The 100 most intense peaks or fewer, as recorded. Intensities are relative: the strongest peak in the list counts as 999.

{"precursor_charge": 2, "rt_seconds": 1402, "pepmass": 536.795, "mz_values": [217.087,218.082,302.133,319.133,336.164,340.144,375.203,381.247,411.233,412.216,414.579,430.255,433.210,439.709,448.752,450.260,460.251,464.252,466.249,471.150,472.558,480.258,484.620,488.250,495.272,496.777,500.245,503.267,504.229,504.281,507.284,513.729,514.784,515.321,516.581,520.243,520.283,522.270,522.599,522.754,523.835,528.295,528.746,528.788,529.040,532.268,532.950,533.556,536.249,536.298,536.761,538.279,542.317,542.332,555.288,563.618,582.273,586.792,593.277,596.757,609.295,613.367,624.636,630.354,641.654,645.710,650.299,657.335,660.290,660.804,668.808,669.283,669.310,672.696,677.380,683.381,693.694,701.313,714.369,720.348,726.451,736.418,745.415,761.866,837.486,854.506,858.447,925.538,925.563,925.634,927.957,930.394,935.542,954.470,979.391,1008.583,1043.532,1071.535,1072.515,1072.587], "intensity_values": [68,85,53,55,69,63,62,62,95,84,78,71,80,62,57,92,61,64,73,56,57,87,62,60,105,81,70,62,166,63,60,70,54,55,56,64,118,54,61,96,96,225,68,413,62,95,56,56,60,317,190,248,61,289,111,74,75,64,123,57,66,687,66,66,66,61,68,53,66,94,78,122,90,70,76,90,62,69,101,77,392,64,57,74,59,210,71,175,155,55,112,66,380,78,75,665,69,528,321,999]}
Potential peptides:
* M[+15.9949]AQLAIQGPK - secure
Mods: oxidation on M1 | Formula: C46H81N13O14S | Calculated monoisotopic mass: 1071.5747 Da | Explained intensity: 24% | Bonds covered: 5 of 9
Assigned peaks: 542.33 y5, 613.37 y6, 726.45 y7, 854.51 y8, 925.54 y9, 411.23 y4-H2O, 412.22 y4-NH3, 837.49 y8-NH3, 1072.59 precursor

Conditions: Protease for the digest: trypsin. The instrument was timsTOF Pro.